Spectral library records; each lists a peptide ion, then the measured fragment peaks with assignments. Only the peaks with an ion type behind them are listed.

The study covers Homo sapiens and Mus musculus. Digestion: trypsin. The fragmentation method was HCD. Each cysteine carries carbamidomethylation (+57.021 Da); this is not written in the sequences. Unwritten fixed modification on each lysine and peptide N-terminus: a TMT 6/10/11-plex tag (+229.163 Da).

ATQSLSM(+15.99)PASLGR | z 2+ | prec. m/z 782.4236
	750.421 ... 100 [precursor-64(2+)]
	230.170 ... 33 [whole tag]
	301.207 ... 12 [b1]
	617.344 ... 11 [b4]
	817.461 ... 11 [b6]
	600.345 ... 9 [y6]
	273.212 ... 9 [a1]
	1199.632 ... 9 [y12-64]
	730.428 ... 9 [b5]
	900.494 ... 8 [b7-64]
	175.119 ... 8 [y1]
	530.312 ... 7 [b3]
	402.254 ... 7 [b2]
	770.411 ... 7 [y8-64]
	970.529 ... 6 [y10-64]
	789.464 ... 5 [a6]
	883.496 ... 5 [y9-64]
	589.350 ... 4 [a4]
	1098.584 ... 3 [y11-64]
	502.318 ... 3 [a3]
	345.222 ... 3 [y3]
	702.431 ... 3 [a5]
	215.113 ... 3 [y2-17]
	683.378 ... 3 [y7-64]
	374.260 ... 3 [a2]
	1155.616 ... 3 [b10-64]
	256.129 ... 3 [PAS internal]
	799.450 ... 3 [b6-18]
	238.119 ... 3 [PAS-18 internal]
	583.317 ... 3 [y6-17]
	773.913 ... 3 [precursor-17(2+)]
	158.092 ... 3 [y1-17]
	232.141 ... 3 [y2]
	432.254 ... 2 [y4]
	1068.580 ... 2 [b9-64]
	964.499 ... 2 [b7]
	328.199 ... 2 [y3-17]
	415.228 ... 2 [y4-17]
	712.416 ... 1 [b5-18]
Estimated probability: 0.99

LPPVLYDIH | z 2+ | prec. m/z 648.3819
	156.076 ... 100 [y1]
	110.071 ... 58 [immonium H]
	685.353 ... 53 [PPVLYD internal]
	343.254 ... 50 [b1]
	230.170 ... 40 [whole tag]
	1027.595 ... 40 [b7]
	636.426 ... 36 [b4]
	749.507 ... 23 [b5]
	315.259 ... 23 [a1]
	269.160 ... 22 [y2]
	136.075 ... 15 [immonium Y]
	407.265 ... 13 [PPVL internal]
	953.503 ... 12 [y8]
	294.181 ... 10 [PPV internal]
	384.188 ... 8 [y3]
	440.307 ... 8 [b2]
	251.149 ... 6 [y2-18]
	279.096 ... 5 [YD internal]
	570.324 ... 5 [PPVLY internal]
	1140.675 ... 5 [b8]
	608.433 ... 4 [a4]
	392.179 ... 4 [LYD internal]
	588.301 ... 3 [PVLYD internal]
	197.128 ... 3 [PV internal]
	547.247 ... 3 [y4]
	310.212 ... 3 [PVL internal]
	912.580 ... 2 [b6]
	366.177 ... 2 [y3-18]
	169.133 ... 2 [PV-28 internal]
Estimated probability: 0.99

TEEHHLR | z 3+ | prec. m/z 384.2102
	110.071 ... 100 [immonium H]
	425.260 ... 44 [y3]
	175.118 ... 43 [y1]
	460.258 ... 40 [b2]
	288.201 ... 38 [y2]
	589.301 ... 34 [b3]
	230.169 ... 31 [whole tag]
	561.305 ... 27 [a3]
	432.264 ... 21 [a2]
	213.133 ... 20 [y3(2+)]
	331.217 ... 19 [b1]
	251.149 ... 12 [HL internal]
	562.316 ... 11 [y4]
	223.154 ... 10 [HL-28 internal]
	698.367 ... 9 [a4]
	281.663 ... 9 [y4(2+)]
	408.235 ... 7 [y3-17]
	271.176 ... 7 [y2-17]
	303.223 ... 6 [a1]
	158.092 ... 6 [y1-17]
	726.363 ... 4 [b4]
	267.107 ... 4 [EH internal]
	275.125 ... 3 [HH internal]
	545.296 ... 3 [y4-17]
	112.087 ... 2 [immonium R-17]
Estimated probability: 0.99